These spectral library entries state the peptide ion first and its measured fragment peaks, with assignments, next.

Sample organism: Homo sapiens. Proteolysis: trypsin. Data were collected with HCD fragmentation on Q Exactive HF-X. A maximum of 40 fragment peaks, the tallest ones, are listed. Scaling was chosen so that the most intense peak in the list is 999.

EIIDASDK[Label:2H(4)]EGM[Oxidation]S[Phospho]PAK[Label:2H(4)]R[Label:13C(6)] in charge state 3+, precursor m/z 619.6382
(201.124 67) = internal-ID-CO
(210.494 65)
(215.139 999) = a2
(225.123 75) = b2-H2O
(229.119 187) = internal-ID
(243.134 254) = b2
(313.258 58) = y2
(481.351 240) = y4
(508.300 65) = y9-H3PO4 2+
(512.251 71)
(512.756 91)
(555.338 96)
(557.292 65) = y9 2+
(569.840 126)
(570.248 86)
(570.340 264)
(575.363 81)
(609.332 133) = y11-H3PO4 2+
(612.844 77)
(636.341 83)
(644.344 68)
(644.848 304) = y12-H3PO4 2+
(658.317 57) = y11 2+
(661.837 89) = y12-CH4SO 2+
(669.857 79)
(670.365 194)
(693.347 122)
(693.838 222) = y12 2+
(701.858 121)
(702.359 433) = y13-H3PO4 2+
(726.903 155)
(733.351 59)
(742.341 66) = y13-H2O 2+
(749.893 64)
(751.350 230) = y13 2+
(758.904 341) = y14-H3PO4 2+
(775.890 89) = y14-CH4SO 2+
(807.892 169) = y14 2+
(852.420 62)
(883.472 81) = y8-H3PO4
How sure: 0.99

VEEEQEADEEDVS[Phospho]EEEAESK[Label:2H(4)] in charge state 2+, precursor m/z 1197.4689
(201.124 214) = a2
(229.118 488) = b2
(238.170 370) = y2
(241.081 283) = internal-EE-H2O
(258.108 342) = internal-EQ
(259.092 268) = internal-EE
(344.203 334)
(358.162 278) = b3
(367.212 221) = y3
(369.139 297) = internal-EEQ-H2O
(387.151 208) = internal-EEQ
(388.139 152)
(438.250 350) = y4
(487.204 232) = b4
(498.183 172)
(567.292 284) = y5
(615.261 197) = b5
(696.334 258) = y6
(744.304 272) = b6
(782.381 498)
(894.399 390) = y8-H3PO4
(992.366 319) = y8
(993.470 500) = y9-H3PO4
(1108.497 479) = y10-H3PO4
(1149.029 999)
(1149.516 642)
(1149.999 164)
(1206.485 179)
(1237.538 360) = y11-H3PO4
(1348.560 160)
(1366.573 370) = y12-H3PO4
(1481.606 648) = y13-H3PO4
(1515.676 359)
(1552.648 659) = y14-H3PO4
(1554.620 164)
(1579.597 205) = y13
(1650.640 258)
(1663.675 155)
(1681.682 386) = y15-H3PO4
(1792.719 159)
How sure: 0.99

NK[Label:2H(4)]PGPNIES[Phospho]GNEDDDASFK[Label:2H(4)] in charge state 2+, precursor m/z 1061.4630
(213.117 84)
(230.143 101) = b2-NH3
(247.170 67) = b2
(298.207 122) = y2
(385.238 119) = y3
(456.275 174) = y4
(479.261 72) = internal-PGPNI
(571.304 109) = y5
(608.306 41) = internal-PGPNIE
(686.331 82) = y6
(801.354 52) = y7
(812.357 85) = y15-H3PO4 2+
(880.387 73)
(880.891 91)
(889.394 999) = y17-H3PO4 2+
(898.411 56)
(923.493 44) = b9-H3PO4
(929.384 41) = y17-H2O 2+
(938.383 404) = y17 2+
(955.449 44) = y18-H3PO4 2+
(995.453 58)
(1003.473 88)
(1003.965 264)
(1012.476 838) = parent-H3PO4 2+
(1021.482 55)
(1044.441 38) = y9
(1052.453 41) = parent-H2O 2+
(1052.952 139) = parent-NH3 2+
(1101.462 95) = y10
(1170.481 70) = y11-H3PO4
(1268.462 43) = y11
(1299.529 127) = y12-H3PO4
(1322.507 53)
(1412.607 40) = y13-H3PO4
(1568.692 45)
(1623.709 44) = y15-H3PO4
(1680.720 48) = y16-H3PO4
(1777.788 179) = y17-H3PO4
(1779.734 59)
(1875.790 41)
How sure: 0.99